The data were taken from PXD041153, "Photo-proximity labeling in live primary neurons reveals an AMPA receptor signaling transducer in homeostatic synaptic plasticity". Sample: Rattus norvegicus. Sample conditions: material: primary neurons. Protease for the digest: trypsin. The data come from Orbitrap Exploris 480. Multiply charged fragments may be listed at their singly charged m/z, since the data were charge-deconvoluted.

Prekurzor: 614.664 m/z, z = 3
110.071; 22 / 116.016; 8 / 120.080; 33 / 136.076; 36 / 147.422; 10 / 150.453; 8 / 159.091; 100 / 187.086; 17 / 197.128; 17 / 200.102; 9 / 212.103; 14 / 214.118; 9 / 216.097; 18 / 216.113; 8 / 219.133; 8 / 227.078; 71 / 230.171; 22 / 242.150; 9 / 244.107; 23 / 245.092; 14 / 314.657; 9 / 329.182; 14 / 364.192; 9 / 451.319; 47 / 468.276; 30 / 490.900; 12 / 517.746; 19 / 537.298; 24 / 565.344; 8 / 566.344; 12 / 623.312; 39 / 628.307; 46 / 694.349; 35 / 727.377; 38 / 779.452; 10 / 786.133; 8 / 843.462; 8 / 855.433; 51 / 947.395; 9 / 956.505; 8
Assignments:
mz,ion
219.133,y(2) +IS
468.276,b(1) +[TMTpro]-Y
628.307,b(2) +C[Carbamidomethyl]
727.377,b(3) +V
855.433,b(4) +Q
329.182,y(3)-H2O
136.076,imm Y
Possible identities:
1) [TMTpro]-YC[Carbamidomethyl]VQLSQIQAQIS 0.85
Modifications: a TMTpro tag on the N-terminus and carbamidomethylation on C2 | Calculated monoisotopic mass: 1840.9678 Da | Share of listed intensity explained: 25% | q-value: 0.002 | Species: Homo sapiens